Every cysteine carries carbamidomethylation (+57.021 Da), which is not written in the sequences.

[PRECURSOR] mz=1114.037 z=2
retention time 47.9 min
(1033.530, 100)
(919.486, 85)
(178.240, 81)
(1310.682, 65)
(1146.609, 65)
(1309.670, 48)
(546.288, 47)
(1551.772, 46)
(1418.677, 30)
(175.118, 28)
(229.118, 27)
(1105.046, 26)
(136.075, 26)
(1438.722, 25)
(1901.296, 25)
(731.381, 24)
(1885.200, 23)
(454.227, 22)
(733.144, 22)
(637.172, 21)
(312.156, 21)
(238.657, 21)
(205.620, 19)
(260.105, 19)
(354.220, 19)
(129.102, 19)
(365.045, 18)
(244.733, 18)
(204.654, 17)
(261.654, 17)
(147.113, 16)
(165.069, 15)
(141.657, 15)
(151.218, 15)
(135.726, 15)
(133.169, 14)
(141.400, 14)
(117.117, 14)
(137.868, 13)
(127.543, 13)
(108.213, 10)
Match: EVTSMQNQYLNPYILEER
Certainty: probable
Also possible: nothing close
Modifications: none
Elemental formula: C97H151N25O33S
Share of listed intensity explained: 49%
Protein match: ATP-dependent Clp protease proteolytic subunit (clpP, A0A2M8M9X5)
Organism: Prevotella intermedia
Neutral mass: 2226.059 Da
Peptide ends: one end was not made by the enzyme
Residues the ladder does not order: E1-V2, T3-Q6, N7-Q8, P12-I14, L15-E17
Explained peaks:
(1033.530, 100) y8
(919.486, 85) y7
(178.240, 81) unknown
(1310.682, 65) y10 isotope
(1146.609, 65) y9
(1309.670, 48) y10
(546.288, 47) y4
(1551.772, 46) y12
(1418.677, 30) unknown
(175.118, 28) y1
(229.118, 27) b2
(1105.046, 26) unknown
(136.075, 26) imm(Y)
(1438.722, 25) unknown
(1901.296, 25) unknown
(731.381, 24) unknown
(1885.200, 23) unknown
(454.227, 22) unknown
(733.144, 22) unknown
(637.172, 21) unknown
(312.156, 21) b3-H2O
(238.657, 21) unknown
(205.620, 19) unknown
(260.105, 19) internal MQ
(354.220, 19) unknown
(129.102, 19) unknown
(365.045, 18) unknown
(244.733, 18) unknown
(204.654, 17) unknown
(261.654, 17) unknown
(147.113, 16) unknown
(165.069, 15) unknown
(141.657, 15) unknown
(151.218, 15) unknown
(135.726, 15) unknown
(133.169, 14) unknown
(141.400, 14) unknown
(117.117, 14) unknown
(137.868, 13) unknown
(127.543, 13) unknown
(108.213, 10) unknown

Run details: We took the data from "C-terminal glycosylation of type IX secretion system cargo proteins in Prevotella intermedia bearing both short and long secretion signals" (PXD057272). Sample organism: Prevotella intermedia ATCC 25611 = DSM 20706. Cleaved with trypsin. Instrument: Orbitrap Fusion Lumos, HCD.